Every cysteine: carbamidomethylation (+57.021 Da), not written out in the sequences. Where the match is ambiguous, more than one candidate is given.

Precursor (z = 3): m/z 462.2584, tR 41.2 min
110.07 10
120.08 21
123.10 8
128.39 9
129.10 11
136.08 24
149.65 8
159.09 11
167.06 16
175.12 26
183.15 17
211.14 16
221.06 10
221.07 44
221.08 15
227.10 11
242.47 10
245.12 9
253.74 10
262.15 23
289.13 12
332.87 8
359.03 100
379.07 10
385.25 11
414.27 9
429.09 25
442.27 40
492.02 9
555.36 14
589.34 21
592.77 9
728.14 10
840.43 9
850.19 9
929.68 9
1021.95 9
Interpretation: KAEIPEQFGPIR [fair, 80%]
Peak labels: 120.08 is immonium F, 175.12 is y1, 385.25 is y3, 414.27 is a4, 442.27 is b4, 589.34 is y5

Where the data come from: The sample material stems from Mus musculus. Recorded for this sample: strain: Neuro2A; material: cells; genotype: BioID-EML1 wild type; treatment: biotin; dose: 0.05 mM; extract: streptavidin pull-down of biotinylated proteins. The digest was prepared with trypsin. Mass spectrometer Q Exactive, fragmentation HCD.